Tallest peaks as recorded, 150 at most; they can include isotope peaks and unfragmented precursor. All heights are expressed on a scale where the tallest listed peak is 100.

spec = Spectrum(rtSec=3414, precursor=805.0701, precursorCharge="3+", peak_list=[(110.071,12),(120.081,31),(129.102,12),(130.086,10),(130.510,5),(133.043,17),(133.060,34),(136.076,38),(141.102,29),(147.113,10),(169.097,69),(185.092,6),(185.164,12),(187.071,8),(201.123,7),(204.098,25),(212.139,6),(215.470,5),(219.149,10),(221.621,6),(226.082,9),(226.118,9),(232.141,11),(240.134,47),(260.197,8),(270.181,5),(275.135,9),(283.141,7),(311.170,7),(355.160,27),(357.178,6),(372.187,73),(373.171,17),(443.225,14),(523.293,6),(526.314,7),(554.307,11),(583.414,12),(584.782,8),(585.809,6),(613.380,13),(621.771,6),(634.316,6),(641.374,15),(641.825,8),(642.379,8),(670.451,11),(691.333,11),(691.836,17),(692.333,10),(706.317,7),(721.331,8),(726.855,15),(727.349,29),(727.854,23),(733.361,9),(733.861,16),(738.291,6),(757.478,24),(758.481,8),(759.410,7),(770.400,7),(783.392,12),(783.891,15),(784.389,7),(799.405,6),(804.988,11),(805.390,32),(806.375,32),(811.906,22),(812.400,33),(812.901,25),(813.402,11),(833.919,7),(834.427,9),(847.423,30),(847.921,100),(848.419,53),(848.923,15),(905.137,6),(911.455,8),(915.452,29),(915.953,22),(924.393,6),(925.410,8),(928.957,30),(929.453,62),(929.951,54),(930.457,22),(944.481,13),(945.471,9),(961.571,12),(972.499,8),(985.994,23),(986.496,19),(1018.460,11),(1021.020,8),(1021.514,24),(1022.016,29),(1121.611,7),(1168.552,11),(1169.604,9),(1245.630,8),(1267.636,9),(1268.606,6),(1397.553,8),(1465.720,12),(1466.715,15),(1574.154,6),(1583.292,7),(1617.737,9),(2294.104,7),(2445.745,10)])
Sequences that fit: {"IVGFHGFADSHVN[Deamidated]ALGAYIAPAAN": 0.95}
Modifications: deamidation on N13; Elemental formula: C111H161N29O32; Bonds covered: 15 of 23; Neutral mass: 2412.188 Da
Peak annotations: immonium H = 110.071 | immonium F = 120.081 | y1 = 133.060 | immonium Y = 136.076 | int AP-CO = 141.102 | int AP = 169.097 | a2 = 185.164 | y2-NH3 = 187.071 | y2 = 204.098 | int APA = 240.134 | b3 = 270.181 | y3 = 275.135 | int APAA = 311.170 | y4-NH3 = 355.160 | int N[Deamidated]ALG = 357.178 | y4 = 372.187 | y5 = 443.225 | a5 = 526.314 | b5 = 554.307 | b11++ = 584.782 | b12++ = 634.316 | b13++ = 691.836 | b13++ iso1 = 692.333 | y15-NH3++ = 726.855 | b14++ = 727.349 | b14++ iso1 = 727.854 | b15++ = 783.891 | b15++ iso1 = 784.389 | prec-NH3+++ = 799.405 | b16++ = 812.400 | b16++ iso1 = 812.901 | b16++ iso2 = 813.402 | y9 = 847.423 | b17++ = 847.921 | b17++ iso1 = 848.419 | b17++ iso2 = 848.923 | b18++ = 929.453 | b18++ iso1 = 929.951 | b18++ iso2 = 930.457 | b19++ = 985.994 | b19++ iso1 = 986.496 | b20++ = 1021.514 | b20++ iso1 = 1022.016 | b11 = 1168.552 | b12 = 1267.636

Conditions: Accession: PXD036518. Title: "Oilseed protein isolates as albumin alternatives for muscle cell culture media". The sample: organism: Brassica napus; material: rapeseed protein isolate; extract: alkaline extraction, acid precipitation, soluble at pH 7.2, ultrafiltration 3 kDa. Digestion: trypsin. Fragmentation was carried out by HCD, with Orbitrap Exploris 480 as the instrument.